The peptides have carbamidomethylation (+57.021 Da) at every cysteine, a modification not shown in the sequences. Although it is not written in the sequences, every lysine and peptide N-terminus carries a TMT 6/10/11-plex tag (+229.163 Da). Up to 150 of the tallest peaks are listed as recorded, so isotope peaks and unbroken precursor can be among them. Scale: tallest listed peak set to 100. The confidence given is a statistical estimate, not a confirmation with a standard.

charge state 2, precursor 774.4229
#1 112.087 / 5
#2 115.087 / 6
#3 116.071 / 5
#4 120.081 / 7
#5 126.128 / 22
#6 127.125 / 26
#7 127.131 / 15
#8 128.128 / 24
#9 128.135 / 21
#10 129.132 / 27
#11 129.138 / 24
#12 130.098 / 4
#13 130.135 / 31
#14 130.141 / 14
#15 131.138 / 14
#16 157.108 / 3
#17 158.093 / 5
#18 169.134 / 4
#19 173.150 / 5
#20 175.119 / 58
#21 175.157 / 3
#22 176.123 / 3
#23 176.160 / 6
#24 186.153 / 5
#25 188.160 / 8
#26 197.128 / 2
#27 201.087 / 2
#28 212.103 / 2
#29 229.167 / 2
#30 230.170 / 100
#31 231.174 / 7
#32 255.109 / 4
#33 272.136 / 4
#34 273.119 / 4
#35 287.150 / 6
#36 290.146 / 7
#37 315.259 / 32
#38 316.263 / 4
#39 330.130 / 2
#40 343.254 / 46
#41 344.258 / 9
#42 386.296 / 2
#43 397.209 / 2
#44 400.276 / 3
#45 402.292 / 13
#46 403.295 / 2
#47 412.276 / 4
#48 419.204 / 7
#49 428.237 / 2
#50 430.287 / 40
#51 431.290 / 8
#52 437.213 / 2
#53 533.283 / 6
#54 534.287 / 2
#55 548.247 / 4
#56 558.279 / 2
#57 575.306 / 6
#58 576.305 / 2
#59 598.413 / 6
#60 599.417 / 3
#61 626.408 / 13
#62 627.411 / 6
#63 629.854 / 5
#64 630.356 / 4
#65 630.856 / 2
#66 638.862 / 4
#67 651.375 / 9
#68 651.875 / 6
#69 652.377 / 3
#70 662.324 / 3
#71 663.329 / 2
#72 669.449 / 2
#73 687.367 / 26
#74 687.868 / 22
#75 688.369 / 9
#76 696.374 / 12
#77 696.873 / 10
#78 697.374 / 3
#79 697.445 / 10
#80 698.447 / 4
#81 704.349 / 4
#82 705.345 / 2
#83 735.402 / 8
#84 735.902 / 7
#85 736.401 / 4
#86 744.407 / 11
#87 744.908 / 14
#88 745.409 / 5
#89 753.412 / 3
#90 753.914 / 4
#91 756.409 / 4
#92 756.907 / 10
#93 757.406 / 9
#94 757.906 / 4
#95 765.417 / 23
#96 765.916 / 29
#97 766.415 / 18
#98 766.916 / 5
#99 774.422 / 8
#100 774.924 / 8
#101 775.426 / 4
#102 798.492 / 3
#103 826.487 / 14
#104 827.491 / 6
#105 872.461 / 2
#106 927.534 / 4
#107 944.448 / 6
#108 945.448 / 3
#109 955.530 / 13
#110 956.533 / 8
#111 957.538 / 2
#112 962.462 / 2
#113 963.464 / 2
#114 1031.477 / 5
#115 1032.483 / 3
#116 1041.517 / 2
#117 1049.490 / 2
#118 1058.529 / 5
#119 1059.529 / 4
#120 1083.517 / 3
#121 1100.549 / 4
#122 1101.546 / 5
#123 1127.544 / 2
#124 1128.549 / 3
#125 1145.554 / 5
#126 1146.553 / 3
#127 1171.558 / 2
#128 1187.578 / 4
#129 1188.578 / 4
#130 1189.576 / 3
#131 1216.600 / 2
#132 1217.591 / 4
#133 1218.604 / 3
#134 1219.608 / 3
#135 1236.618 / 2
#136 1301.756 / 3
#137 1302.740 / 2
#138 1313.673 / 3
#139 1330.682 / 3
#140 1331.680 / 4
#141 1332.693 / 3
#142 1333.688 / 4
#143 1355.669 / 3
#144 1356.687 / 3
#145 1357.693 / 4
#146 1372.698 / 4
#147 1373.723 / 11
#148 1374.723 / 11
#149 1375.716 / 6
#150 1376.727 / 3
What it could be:
- LSPVAEEFRDR	99%
Elemental formula: C65[13C]4H111N18[15N]O21 | Monoisotopic mass: 1546.8306 Da | Mass error: +0.4 ppm | Precursor neutral mass: 1546.831 Da | Residues whose order the peaks leave open: P3-V4, F8-R9
Peak annotations:
| m/z | ion |
|---|---|
| 175.119 | y1 |
| 290.146 | y2 |
| 343.254 | b1 |
| 430.287 | b2 |
| 626.408 | b4 |
| 697.445 | b5 |
| 826.487 | b6 |
| 955.530 | b7 |
| 629.854 | b9²⁺ |
| 1373.723 | b10 |
| 687.367 | b10²⁺ |
| 157.108 | y1-H2O |
| 158.093 | y1-NH3 |
| 272.136 | y2-H2O |
| 273.119 | y2-NH3 |
| 428.237 | y3-H2O |
| 575.306 | y4-H2O |
| 704.349 | y5-H2O |
| 1100.549 | y9-H2O |
| 1187.578 | y10-H2O |
| 412.276 | b2-H2O |
| 315.259 | a1 |
| 402.292 | a2 |
| 598.413 | a4 |
| 669.449 | a5 |
| 798.492 | a6 |
| 927.534 | a7 |
| 765.417 | parent-H2O²⁺ |
| 765.916 | parent-NH3²⁺ |
| 774.422 | parent²⁺ |
| 169.134 | int PV-CO |
| 197.128 | int PV |
| 201.087 | int AE |
| 330.130 | int AEE |
| 397.209 | int PVAE |
| 419.204 | int FRD |
| 548.247 | int EFRD |
| 112.087 | R-NH3 immonium |
| 120.081 | F immonium |
| 230.170 | intact tag |
| 126.128 | reporter |
| 127.125 | reporter |
| 127.131 | reporter |
| 128.128 | reporter |
| 128.135 | reporter |
| 129.132 | reporter |
| 129.138 | reporter |
| 130.135 | reporter |
| 130.141 | reporter |
| 131.138 | reporter |
| 176.123 | y1 iso1 |
| 231.174 | intact tag iso1 |
| 316.263 | a1 iso1 |
| 344.258 | b1 iso1 |
| 403.295 | a2 iso1 |
| 431.290 | b2 iso1 |
| 576.305 | y4-H2O iso1 |
| 599.417 | a4 iso1 |
| 627.411 | b4 iso1 |
| 630.356 | b9²⁺ iso1 |
| 630.856 | b9²⁺ iso2 |
| 687.868 | b10²⁺ iso1 |
| 688.369 | b10²⁺ iso2 |
| 698.447 | b5 iso1 |
| 766.415 | parent-NH3²⁺ iso1 |
| 766.916 | parent-NH3²⁺ iso2 |
| 774.924 | parent²⁺ iso1 |
| 775.426 | parent²⁺ iso2 |
| 827.491 | b6 iso1 |
| 956.533 | b7 iso1 |
| 957.538 | b7 iso2 |
| 1101.546 | y9-H2O iso1 |
| 1188.578 | y10-H2O iso1 |
| 1189.576 | y10-H2O iso2 |
| 1374.723 | b10 iso1 |
| 1375.716 | b10 iso2 |
| 1376.727 | b10 iso3 |

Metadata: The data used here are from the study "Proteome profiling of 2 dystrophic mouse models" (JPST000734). In terms of species, the sample is from Mus musculus. The sample: strain: C57BL/6 background; material: tibialis anterior muscle; health: mixed: healthy and Duchenne muscular dystrophy models; time: 16 weeks of age; multiplexed genotypes: wild type, mdx, mdx52 (3 mice each); fraction: IEF fraction 59. The peptides come from proteins digested with trypsin. The instrument was Q Exactive, and the fragmentation method was HCD.